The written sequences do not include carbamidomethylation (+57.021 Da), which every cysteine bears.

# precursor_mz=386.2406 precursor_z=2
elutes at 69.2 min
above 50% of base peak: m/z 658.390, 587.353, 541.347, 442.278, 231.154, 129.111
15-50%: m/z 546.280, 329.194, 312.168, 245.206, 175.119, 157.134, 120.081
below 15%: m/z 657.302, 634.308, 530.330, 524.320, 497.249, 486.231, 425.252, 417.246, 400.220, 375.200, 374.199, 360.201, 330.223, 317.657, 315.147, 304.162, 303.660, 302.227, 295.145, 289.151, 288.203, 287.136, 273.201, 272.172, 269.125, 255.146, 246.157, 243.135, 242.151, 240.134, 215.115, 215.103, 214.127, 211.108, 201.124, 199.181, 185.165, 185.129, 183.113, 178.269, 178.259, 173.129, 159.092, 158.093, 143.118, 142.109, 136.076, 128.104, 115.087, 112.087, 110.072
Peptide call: IAGILER
Probability correct: 70%
Other possibilities: IAGLIER (15%); LAGLIER (15%)
Assignments (best match):
112.087 → imm. R-NH3
157.134 → a2
158.093 → y1-NH3
175.119 → y1
185.129 → b2
242.151 → b3
287.136 → y2-NH3
304.162 → y2
400.220 → y3-NH3
417.246 → y3
530.330 → y4
587.353 → y5
658.390 → y6

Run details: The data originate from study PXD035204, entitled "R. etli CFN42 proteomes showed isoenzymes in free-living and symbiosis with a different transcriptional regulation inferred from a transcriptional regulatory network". organism=Rhizobium etli CFN 42. Sample details: strain: CFN42; material: free-living cells; setting: free-living culture; time: 6 h growth; medium: minimal medium with ammonium chloride and succinate. Proteins were digested with trypsin. Spectra from LTQ, fragmentation method HCD.